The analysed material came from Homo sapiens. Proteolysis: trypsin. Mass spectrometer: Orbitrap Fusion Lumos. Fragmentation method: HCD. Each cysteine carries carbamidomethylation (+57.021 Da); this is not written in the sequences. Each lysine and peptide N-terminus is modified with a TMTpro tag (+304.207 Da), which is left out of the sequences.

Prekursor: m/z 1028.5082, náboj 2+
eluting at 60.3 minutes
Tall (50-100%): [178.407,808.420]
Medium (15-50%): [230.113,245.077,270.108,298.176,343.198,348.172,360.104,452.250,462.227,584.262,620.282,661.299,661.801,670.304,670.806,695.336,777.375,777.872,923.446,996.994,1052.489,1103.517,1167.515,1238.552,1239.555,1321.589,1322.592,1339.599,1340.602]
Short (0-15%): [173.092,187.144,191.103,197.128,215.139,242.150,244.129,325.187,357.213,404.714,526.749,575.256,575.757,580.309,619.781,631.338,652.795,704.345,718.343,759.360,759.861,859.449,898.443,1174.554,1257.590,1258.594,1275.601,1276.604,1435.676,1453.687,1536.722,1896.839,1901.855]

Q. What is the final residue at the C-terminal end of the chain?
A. Alanine, A.

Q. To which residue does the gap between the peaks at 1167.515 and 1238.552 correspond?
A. The spacing of 71.037 matches alanine (A), whose residue mass is 71.037.

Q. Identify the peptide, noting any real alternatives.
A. M[+15.9949]QDLDEDATLTQLATA [confident]

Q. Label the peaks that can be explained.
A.
191.103 → y(2)
452.250 → b(1)
580.309 → b(2)
695.336 → b(3)
808.420 → b(4)
923.446 → b(5)
1052.489 → b(6)
1167.515 → b(7)
1238.552 → b(8)
1339.599 → b(9)
173.092 → y(2)-18
244.129 → y(3)-18
357.213 → y(4)-18
631.338 → b(3)-64
859.449 → b(5)-64
1103.517 → b(7)-64
1174.554 → b(8)-64
1275.601 → b(9)-64
1321.589 → b(9)-18
325.187 → int. LTQ-18
343.198 → int. LTQ
360.104 → int. DED
1239.555 → b(8) M+1
1276.604 → b(9)-64 M+1
1322.592 → b(9)-18 M+1
1340.602 → b(9) M+1